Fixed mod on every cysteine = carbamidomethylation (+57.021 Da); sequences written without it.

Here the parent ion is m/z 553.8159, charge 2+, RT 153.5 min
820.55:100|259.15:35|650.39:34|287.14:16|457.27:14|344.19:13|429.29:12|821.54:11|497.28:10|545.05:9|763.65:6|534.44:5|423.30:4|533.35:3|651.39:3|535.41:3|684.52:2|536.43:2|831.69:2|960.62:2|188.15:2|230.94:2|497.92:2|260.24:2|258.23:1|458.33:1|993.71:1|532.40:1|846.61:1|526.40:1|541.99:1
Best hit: no reliable match
Observed mass: 1105.617 Da

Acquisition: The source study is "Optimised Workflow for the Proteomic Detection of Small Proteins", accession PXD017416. Organism of origin: Bacillus subtilis subsp. subtilis str. 168. Sample details: strain: 168 trp+; material: cells; extract: trypsin digest; method: LTQ Orbitrap Elite, CID. Digestion was done with trypsin. Fragmentation | CID. Fragments were measured at unit resolution, so match them within 0.5 m/z.